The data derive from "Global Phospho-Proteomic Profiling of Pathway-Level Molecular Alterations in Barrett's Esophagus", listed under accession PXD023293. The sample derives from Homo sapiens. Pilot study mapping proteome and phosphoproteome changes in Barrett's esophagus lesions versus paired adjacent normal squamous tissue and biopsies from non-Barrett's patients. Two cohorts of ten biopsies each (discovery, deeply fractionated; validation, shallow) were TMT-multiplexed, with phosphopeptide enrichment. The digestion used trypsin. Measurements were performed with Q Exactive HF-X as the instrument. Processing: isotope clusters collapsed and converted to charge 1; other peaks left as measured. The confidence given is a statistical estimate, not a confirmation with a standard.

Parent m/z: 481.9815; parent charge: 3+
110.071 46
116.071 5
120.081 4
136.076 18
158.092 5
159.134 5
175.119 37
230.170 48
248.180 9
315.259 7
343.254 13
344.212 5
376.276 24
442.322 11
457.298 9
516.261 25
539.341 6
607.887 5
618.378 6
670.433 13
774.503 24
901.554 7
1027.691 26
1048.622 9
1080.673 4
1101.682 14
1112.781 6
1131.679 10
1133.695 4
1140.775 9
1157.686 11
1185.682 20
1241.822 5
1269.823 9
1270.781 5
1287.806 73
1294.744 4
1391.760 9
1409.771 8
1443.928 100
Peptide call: [TMT6plex]-IVLDK[TMT6plex]LER
Match confidence: 0.99
Could also be: n/a
Modifications: a TMT 6/10/11-plex tag on the N-terminus and a TMT 6/10/11-plex tag on K5 | Bond coverage: 6 of 7 | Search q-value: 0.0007 | From protein: GTP cyclohydrolase 1 feedback regulatory protein (GCHFR, P30047) | Precursor neutral mass: 1442.923 Da | Stretches of unproven order: L3-D4
Fragment matches:
| m/z | ion |
|---|---|
| 158.092 | y1-NH3+ |
| 175.119 | y1+ |
| 230.170 | whole tag |
| 315.259 | a1+ |
| 343.254 | b1+ |
| 442.322 | b2+ |
| 670.433 | b4+ |
| 774.503 | y4+ |
| 1027.691 | b5+ |
| 1101.682 | y7+ |
| 1112.781 | a6+ |
| 1140.775 | b6+ |
| 1241.822 | a7+ |
| 1269.823 | b7+ |
| 1443.928 | prec+ |